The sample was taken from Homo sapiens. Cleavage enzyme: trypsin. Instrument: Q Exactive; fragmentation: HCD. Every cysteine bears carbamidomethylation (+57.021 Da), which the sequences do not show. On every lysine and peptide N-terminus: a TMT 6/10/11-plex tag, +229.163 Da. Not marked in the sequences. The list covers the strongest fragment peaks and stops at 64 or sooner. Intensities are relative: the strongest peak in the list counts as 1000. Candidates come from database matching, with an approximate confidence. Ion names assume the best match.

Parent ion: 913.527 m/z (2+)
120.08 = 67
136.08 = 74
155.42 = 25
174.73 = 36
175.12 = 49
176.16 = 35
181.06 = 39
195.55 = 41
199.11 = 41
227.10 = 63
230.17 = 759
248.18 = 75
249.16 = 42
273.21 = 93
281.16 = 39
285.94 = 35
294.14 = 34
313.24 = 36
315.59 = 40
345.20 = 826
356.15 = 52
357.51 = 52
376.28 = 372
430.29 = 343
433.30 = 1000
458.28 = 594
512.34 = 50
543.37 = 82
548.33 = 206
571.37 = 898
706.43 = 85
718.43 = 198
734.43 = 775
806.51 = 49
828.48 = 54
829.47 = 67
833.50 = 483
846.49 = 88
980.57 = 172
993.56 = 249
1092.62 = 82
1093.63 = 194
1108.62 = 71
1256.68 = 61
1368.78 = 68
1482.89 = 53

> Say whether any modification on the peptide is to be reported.
No modification to report.

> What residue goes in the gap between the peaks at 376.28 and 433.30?
The two peaks differ by 57.02; this matches glycine (G), residue mass 57.02.

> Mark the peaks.
376.28,y1
433.30,y2
548.33,y3
718.43,y5
846.49,y6
993.56,y7
1092.62,y8
1368.78,y10
345.20,b1
458.28,b2
571.37,b3
734.43,b4
833.50,b5
980.57,b6
1108.62,b7
828.48,y6-H2O
829.47,y6-NH3
430.29,a2
543.37,a3
706.43,a4
120.08,immonium F
136.08,immonium Y
230.17,intact tag

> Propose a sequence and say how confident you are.
DILYVFQGIDGK (confidence 99%)

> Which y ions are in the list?
y1, y2, y3, y5, y6, y7, y8 and y10.

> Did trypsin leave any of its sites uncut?
None present.

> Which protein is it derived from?
Gamma-tubulin complex component 3 (TUBGCP3, Q96CW5), residues 253 to 264.

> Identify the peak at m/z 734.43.
The peak at m/z 734.43 belongs to b4, i.e. the first 4 residues (DILY), charge 1+.